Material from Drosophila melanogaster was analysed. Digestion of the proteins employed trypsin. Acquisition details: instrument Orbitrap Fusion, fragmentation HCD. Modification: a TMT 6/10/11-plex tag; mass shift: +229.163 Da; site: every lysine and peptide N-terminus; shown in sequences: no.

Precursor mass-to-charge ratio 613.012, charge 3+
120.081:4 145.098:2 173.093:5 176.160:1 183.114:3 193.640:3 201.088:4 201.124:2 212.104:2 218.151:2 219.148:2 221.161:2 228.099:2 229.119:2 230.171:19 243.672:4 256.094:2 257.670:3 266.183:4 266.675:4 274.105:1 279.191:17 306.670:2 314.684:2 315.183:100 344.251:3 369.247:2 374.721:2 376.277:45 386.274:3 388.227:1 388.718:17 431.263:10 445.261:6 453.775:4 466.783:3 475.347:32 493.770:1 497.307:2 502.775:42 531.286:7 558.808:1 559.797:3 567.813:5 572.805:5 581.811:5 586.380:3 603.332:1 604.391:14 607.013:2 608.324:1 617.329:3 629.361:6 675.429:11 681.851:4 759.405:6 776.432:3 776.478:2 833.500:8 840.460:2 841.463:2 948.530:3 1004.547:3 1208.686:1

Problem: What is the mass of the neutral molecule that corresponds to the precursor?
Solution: The expression (m/z − 1.00728) × 3 evaluates to 1836.014 Da.

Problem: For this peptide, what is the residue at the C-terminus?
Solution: K (lysine).

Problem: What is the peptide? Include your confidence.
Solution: RQDFIDGTAEVK, probability 99%

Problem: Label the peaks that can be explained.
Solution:
| m/z | ion |
|---|---|
| 120.08 | imm F |
| 145.10 | TA-CO internal |
| 173.09 | TA internal |
| 193.64 | b1++ |
| 201.09 | AE internal |
| 201.12 | ID-CO internal |
| 229.12 | ID internal |
| 230.17 | intact tag |
| 256.09 | DGT-H2O internal |
| 257.67 | b2++ |
| 274.11 | DGT internal |
| 306.67 | b3-NH3++ |
| 315.18 | b3++ |
| 376.28 | y1 |
| 386.27 | b1 |
| 388.72 | b4++ |
| 445.26 | b5++ |
| 475.35 | y2 |
| 493.77 | b6-H2O++ |
| 497.31 | b2-NH3 |
| 502.78 | b6++ |
| 531.29 | b7++ |
| 572.81 | b8-H2O++ |
| 581.81 | b8++ |
| 586.38 | y3-H2O |
| 604.39 | y3 |
| 607.01 | p-H2O+++ |
| 608.32 | b9-H2O++ |
| 617.33 | b9++ |
| 629.36 | b3 |
| 675.43 | y4 |
| 681.85 | b10++ |
| 759.41 | b4-NH3 |
| 776.43 | b4 |
| 776.48 | y5 |
| 833.50 | y6 |
| 948.53 | y7 |
| 1004.55 | b6 |
| 1208.69 | y9 |

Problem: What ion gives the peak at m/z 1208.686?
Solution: The signal at m/z 1208.686 corresponds to y9, namely the last 9 residues (FIDGTAEVK), charge 1+.

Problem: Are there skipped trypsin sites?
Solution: Count: 1. Location: after R1.